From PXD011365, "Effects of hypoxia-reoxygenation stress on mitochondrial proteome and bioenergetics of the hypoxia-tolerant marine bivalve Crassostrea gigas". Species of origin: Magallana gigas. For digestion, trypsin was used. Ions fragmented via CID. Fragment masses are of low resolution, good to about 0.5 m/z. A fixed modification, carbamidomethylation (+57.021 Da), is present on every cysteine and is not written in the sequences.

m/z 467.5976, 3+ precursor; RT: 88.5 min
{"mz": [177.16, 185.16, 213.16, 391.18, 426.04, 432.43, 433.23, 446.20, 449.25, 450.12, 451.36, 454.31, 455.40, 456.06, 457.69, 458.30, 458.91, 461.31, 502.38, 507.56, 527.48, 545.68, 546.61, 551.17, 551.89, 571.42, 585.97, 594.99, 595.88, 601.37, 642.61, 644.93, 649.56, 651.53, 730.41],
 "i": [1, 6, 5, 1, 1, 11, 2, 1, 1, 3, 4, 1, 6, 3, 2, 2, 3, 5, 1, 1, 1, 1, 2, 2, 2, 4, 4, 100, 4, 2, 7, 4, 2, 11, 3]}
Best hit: VLSSIFEEHLVK [probable, 90%]
Elemental formula: C65H105N15O19; Calculated mass: 1399.7711 Da; Explained intensity: 63%; Cleavages seen: 4 of 11; Neutral mass: 1399.771 Da
Peaks accounted for:
| m/z | ion |
|---|---|
| 594.99 | y10++ |
| 651.53 | y11++ |
| 185.16 | a2+ |
| 213.16 | b2+ |
| 585.97 | y10-H2O++ |
| 451.36 | y7++ |
| 551.17 | y9++ |